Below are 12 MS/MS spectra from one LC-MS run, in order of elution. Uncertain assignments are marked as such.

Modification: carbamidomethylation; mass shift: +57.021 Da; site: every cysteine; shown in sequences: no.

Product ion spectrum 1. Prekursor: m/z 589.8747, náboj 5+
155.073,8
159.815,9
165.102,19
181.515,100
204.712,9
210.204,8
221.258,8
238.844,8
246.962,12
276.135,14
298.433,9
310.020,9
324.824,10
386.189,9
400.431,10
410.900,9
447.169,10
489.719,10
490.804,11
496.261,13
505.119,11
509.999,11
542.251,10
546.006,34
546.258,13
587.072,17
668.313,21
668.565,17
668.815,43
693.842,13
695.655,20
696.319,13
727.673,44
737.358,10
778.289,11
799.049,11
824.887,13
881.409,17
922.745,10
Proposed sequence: FQGSMTLPHNANSSSGNSHHARPGSPNR [fairly confident, 90%]
Error: -4.2 ppm; Bonds covered: 7 of 27
Marked peaks: 496.261 y9++ | 693.842 y13++ | 737.358 y14++ | 881.409 y17++ | 727.673 y21+++ | 799.049 y23+++ | 276.135 b2

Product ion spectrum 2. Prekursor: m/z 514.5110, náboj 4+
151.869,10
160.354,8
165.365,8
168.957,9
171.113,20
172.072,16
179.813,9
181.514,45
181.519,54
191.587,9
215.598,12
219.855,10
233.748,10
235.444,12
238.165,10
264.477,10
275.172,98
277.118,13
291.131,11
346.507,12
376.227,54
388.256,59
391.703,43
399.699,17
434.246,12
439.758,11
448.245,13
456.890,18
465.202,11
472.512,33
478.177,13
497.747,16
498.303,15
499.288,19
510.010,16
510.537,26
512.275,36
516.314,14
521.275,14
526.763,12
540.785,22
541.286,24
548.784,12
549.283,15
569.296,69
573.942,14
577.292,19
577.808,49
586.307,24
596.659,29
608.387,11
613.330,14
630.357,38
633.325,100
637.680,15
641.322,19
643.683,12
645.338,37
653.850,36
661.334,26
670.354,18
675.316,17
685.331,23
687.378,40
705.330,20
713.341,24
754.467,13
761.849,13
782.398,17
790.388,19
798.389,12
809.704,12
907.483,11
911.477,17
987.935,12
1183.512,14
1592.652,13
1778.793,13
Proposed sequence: no peptide assigned

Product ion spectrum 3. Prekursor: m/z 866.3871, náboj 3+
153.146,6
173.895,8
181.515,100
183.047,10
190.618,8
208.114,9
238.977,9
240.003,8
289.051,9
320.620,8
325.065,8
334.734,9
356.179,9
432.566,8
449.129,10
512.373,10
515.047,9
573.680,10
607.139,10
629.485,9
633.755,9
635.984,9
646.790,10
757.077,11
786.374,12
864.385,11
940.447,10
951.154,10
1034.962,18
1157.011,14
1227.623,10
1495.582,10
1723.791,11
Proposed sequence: GAGTGNAFVNGHAGNGGGGGGGSADAEAGPR [tentative, 60%]
Marked peaks: 786.374 y8 | 1034.962 b26++

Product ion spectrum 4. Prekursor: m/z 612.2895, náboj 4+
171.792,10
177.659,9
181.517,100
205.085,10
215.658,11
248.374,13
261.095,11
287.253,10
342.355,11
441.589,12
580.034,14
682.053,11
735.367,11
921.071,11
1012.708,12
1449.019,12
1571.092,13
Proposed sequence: unknown

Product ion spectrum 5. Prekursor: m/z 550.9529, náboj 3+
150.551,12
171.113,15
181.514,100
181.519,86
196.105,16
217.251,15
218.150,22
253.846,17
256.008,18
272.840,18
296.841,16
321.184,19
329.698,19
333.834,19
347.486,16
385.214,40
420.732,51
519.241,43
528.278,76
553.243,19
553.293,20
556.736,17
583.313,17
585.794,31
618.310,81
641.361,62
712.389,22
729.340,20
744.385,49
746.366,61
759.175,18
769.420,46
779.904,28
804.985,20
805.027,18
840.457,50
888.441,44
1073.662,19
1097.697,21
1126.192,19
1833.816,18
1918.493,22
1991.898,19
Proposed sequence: no confident match

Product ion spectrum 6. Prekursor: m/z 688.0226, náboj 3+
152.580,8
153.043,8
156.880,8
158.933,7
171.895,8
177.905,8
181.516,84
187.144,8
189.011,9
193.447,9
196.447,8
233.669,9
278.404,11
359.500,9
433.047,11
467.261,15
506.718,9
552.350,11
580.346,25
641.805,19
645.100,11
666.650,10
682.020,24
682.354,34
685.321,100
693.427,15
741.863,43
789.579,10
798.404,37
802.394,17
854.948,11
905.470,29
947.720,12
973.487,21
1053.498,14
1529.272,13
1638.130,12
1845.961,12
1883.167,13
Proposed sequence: unidentified

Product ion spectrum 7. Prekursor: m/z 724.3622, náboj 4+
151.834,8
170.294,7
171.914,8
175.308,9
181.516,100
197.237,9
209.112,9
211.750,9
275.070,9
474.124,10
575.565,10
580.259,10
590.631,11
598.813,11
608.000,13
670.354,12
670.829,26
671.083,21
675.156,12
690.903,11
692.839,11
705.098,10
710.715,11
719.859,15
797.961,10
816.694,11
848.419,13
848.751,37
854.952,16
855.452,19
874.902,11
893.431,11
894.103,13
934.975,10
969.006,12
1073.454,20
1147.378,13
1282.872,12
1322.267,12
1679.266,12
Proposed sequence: LTHAADDYADILEHRQEQIKAEEAK [tentative, 60%]
Marked peaks: 854.952 y14++ | 608.000 y15+++ | 969.006 y16++ | 848.419 y22+++ | 894.103 y23+++ | 670.829 y23++++ | 1073.454 b10 | 719.859 parent-H2O++++ | 671.083 y23++++ isotope | 848.751 y22+++ isotope | 855.452 y14++ isotope

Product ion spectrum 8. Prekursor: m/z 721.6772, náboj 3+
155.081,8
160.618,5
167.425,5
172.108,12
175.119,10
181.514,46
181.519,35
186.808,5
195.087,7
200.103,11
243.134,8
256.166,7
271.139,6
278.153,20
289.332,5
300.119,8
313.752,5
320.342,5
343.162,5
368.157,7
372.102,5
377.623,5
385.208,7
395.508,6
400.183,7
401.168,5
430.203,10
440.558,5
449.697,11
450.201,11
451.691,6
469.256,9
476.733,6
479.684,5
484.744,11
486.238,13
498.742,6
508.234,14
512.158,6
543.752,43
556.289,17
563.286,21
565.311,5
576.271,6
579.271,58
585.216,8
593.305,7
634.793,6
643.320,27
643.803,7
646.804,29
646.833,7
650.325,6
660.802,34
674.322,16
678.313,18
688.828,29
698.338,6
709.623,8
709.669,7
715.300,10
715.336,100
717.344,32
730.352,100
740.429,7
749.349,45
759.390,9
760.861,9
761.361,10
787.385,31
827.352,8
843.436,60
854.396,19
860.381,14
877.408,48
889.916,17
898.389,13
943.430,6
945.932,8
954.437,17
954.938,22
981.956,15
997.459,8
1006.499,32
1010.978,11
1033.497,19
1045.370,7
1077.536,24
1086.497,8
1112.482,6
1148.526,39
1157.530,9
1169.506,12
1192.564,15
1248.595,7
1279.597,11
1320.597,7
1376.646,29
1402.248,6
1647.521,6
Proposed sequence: unidentified
Seems to contain ions of: QAADDTKNAVDGVQADLGDMK (3+), giving 200.103 b2 | 271.139 b3 | 278.153 y2 | 450.201 y4 | 563.286 y5 | 678.313 y6 | 749.349 y7 | 877.408 y8 | 1033.497 y10 | 1148.526 y11

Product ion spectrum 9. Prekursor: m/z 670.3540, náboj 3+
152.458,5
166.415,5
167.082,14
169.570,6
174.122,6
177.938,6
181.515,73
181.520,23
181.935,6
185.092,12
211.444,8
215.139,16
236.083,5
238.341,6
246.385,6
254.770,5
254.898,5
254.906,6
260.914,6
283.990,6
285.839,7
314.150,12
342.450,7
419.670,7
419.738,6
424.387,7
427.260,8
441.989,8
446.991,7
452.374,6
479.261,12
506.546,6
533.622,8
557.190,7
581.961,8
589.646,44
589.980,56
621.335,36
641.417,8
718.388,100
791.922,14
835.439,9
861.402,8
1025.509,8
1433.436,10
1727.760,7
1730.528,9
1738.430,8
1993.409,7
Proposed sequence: unassigned

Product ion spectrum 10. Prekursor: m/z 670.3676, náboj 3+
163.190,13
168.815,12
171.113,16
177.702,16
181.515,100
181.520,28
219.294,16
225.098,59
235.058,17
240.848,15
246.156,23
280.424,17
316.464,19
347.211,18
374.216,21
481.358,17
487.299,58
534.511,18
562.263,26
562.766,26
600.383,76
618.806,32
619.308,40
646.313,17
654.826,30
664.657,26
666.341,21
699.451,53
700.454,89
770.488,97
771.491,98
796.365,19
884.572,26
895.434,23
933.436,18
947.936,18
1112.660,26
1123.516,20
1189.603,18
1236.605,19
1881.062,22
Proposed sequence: none found

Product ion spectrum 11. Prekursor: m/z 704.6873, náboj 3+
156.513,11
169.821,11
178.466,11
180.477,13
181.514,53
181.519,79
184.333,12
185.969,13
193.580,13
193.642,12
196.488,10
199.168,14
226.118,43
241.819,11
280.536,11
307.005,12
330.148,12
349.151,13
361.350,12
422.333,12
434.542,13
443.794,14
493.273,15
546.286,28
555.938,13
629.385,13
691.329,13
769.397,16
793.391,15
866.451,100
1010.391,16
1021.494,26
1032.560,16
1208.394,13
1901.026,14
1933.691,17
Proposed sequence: AASPGPGPSGELPQPFAAFGTR [tentative, 60%]
Marked peaks: 769.397 y7 | 866.451 y8 | 546.286 y10++ | 1021.494 b12

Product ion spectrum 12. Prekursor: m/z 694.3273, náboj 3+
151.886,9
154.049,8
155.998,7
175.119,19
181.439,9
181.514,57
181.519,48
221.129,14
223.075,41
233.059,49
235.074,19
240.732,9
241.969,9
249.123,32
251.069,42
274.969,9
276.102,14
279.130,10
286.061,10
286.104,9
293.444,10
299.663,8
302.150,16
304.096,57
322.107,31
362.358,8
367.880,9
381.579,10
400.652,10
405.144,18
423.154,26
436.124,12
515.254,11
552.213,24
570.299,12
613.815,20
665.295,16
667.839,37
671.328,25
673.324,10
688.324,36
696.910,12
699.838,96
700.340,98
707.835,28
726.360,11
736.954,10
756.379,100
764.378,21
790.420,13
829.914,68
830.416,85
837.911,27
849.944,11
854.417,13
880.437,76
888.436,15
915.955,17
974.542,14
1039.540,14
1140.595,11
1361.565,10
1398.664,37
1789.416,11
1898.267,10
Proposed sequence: unidentified

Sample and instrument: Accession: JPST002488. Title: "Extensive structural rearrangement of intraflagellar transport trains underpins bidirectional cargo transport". Sample origin: Chlamydomonas reinhardtii. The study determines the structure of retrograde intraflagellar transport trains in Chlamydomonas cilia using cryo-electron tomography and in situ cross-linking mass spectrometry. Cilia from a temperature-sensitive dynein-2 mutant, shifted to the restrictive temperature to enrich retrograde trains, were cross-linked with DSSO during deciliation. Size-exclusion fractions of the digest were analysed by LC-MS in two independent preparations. Sample conditions: strain: CC-4422 (dhc1b-3, mt+); genotype: dhc1b-3 temperature-sensitive dynein-2 heavy chain mutant; material: cilia; treatment: 34 °C for 10 hours, in situ DSSO cross-linking; medium: Tris-acetate-phosphate (TAP); extract: DSSO cross-linked peptides, size exclusion chromatography fraction; fraction: SEC C4. The digest was prepared with trypsin. MS instrument: Orbitrap Eclipse.